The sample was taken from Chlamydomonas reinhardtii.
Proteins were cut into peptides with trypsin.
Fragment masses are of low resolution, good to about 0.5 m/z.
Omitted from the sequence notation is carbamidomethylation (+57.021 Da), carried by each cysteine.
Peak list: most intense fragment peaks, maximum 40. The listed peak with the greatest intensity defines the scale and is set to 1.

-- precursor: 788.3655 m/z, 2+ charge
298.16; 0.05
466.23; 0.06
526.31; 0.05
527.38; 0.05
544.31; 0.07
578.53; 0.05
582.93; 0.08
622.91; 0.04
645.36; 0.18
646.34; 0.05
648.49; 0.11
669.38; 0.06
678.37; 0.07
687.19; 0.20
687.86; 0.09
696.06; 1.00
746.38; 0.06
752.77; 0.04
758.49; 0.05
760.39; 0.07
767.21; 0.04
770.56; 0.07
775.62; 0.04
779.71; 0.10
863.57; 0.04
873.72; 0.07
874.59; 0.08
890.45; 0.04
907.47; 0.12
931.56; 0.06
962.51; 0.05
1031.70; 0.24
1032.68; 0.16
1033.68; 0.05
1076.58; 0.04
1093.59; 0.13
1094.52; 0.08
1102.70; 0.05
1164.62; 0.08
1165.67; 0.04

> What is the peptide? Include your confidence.
ANPEAWFDNRNNK - secure

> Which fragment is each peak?
466.23 = b5-NH3, 582.93 = y9^2, 645.36 = y5, 646.34 = y5 M+1, 669.38 = b6, 696.06 = y11^2, 760.39 = y6, 779.71 = parent-H2O^2, 890.45 = y7-NH3, 907.47 = y7, 931.56 = b8, 1076.58 = y8-NH3, 1093.59 = y8, 1094.52 = y8 M+1, 1164.62 = y9, 1165.67 = y9 M+1

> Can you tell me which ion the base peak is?
The ion observed at m/z 696.06 is y11^2. It represents the last 11 residues (PEAWFDNRNNK), charge 2+.

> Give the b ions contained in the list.
b6 and b8.

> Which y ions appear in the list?
y5, y6, y7, y8, y9 and y11.

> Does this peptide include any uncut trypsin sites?
1, namely after R10.